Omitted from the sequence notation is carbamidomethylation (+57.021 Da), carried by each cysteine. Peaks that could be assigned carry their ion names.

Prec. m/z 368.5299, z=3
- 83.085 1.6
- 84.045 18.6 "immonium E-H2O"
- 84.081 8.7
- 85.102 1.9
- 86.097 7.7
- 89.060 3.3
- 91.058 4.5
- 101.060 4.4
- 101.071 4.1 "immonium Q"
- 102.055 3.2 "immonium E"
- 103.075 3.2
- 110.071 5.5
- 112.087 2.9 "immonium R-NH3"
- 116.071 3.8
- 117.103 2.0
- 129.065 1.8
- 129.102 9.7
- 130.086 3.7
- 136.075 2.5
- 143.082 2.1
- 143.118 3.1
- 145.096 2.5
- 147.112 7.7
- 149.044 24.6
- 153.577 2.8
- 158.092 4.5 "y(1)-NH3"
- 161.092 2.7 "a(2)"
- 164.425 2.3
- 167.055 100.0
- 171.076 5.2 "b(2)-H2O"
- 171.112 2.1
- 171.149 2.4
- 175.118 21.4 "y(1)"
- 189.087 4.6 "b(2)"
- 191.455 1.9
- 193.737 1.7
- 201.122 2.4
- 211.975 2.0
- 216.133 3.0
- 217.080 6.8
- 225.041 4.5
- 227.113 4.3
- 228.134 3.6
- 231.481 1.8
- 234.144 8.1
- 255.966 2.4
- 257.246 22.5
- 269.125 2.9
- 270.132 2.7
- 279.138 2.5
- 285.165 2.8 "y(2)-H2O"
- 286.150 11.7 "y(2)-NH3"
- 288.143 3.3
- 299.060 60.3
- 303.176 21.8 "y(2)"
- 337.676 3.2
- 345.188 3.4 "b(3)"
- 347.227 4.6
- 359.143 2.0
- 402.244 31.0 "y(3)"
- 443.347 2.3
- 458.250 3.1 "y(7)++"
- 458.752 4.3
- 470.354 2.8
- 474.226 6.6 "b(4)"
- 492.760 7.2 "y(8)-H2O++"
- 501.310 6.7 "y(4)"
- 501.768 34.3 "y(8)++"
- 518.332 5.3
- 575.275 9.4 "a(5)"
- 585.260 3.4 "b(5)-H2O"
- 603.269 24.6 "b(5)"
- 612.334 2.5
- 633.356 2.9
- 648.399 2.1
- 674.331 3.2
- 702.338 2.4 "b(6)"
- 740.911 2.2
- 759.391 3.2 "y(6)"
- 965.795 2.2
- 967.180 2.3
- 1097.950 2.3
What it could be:
1. TSREEVVQR, probability 99%
Mods: none | Calculated mass: 1102.5731 Da | Protein match: YcfA family protein (NITMOv2_3350, A0A0K2GGJ1) | Residues: 69-77 | Measured neutral mass: 1102.568 Da | Residues whose order the peaks leave open: none

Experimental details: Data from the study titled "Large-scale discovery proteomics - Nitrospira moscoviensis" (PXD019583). This sample is of Nitrospira moscoviensis origin. Digestion: trypsin. Acquired on Q Exactive.